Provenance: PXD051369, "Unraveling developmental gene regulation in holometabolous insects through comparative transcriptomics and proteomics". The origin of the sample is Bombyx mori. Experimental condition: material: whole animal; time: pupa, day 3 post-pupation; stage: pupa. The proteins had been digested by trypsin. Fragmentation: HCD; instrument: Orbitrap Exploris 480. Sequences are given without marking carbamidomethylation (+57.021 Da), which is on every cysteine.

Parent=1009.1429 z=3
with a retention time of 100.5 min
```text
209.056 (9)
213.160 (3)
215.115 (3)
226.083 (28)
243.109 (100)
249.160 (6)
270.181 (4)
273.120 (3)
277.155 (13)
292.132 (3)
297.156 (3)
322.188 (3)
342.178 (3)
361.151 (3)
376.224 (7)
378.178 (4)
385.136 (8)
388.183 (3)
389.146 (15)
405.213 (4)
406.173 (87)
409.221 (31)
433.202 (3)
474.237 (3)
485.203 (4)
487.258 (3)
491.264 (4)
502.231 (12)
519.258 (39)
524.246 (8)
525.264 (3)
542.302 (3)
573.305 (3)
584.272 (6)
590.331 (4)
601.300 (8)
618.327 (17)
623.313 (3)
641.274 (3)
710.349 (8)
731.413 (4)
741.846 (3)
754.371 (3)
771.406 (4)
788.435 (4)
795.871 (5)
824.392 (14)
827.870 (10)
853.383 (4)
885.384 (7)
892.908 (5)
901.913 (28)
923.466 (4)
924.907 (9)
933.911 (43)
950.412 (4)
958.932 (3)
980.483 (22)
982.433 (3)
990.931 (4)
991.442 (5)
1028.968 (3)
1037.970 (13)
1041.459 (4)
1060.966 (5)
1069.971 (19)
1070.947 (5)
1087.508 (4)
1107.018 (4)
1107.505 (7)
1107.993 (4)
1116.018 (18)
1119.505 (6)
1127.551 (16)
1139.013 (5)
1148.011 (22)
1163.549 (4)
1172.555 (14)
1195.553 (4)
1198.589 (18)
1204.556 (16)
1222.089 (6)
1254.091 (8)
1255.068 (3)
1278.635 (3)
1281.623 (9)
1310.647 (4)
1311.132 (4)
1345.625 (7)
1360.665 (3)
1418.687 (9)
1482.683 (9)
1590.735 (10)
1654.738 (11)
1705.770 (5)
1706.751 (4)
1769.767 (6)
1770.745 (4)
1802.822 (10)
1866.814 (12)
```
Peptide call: NQYLVLGVGTNPN[+0.9840]GDHM[+15.9949]AFGVNSVDSFR (prob. 0.99)
Mods: deamidation on N13 and oxidation on M17; Molecular formula: C131H197N37O44S; Calculated monoisotopic mass: 3024.4036 Da; Precursor mass error: +1.1 ppm; Share of listed intensity explained: 87%; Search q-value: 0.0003; Observed mass: 3024.407 Da; Order not fixed by the main ion series: N1-Q2, G14-D15, F27-R28
Matched peaks: int. LV (213.16), a_2 (215.12), b_2-NH3 (226.08), b_2 (243.11), int. YL-CO (249.16), int. VLG (270.18), int. GTN (273.12), int. YL (277.16), int. QY (292.13), y_2 (322.19), int. YLV (376.22), a_3 (378.18), int. PN[+0.9840]GD (385.14), b_3-NH3 (389.15), int. QYL (405.21), b_3 (406.17), y_3 (409.22), a_4 (491.26), b_4-NH3 (502.23), b_4 (519.26), y_4 (524.25), a_5 (590.33), b_5-NH3 (601.30), b_5 (618.33), y_5 (623.31), y_6 (710.35), b_6 (731.41), y_13++ (741.85), b_7-NH3 (771.41), b_7 (788.44), y_15-CH4SO++ (795.87), y_7 (824.39), y_15++ (827.87), y_16-CH4SO++ (853.38), y_16++ (885.38), y_17-CH4SO++ (901.91), y_8 (923.47), y_17-H2O++ (924.91), y_17++ (933.91), y_18-CH4SO++ (958.93), y_9 (980.48), y_18++ (990.93), y_20-CH4SO++ (1037.97), y_19++ (1041.46), y_20-H2O++ (1060.97), y_20++ (1069.97), y_21-CH4SO++ (1087.51), y_22-CH4SO++ (1116.02), y_21++ (1119.51), y_10 (1127.55), y_22-H2O++ (1139.01), y_22++ (1148.01), y_23-CH4SO++ (1172.56), y_23-H2O++ (1195.55), y_11 (1198.59), y_23++ (1204.56), y_24-CH4SO++ (1222.09), y_24++ (1254.09), y_12-CH4SO (1281.62), y_12 (1345.63), y_13-CH4SO (1418.69), y_13 (1482.68), y_15-CH4SO (1590.74), y_15 (1654.74), y_16-CH4SO (1705.77), y_16 (1769.77), y_17-CH4SO (1802.82), y_17 (1866.81)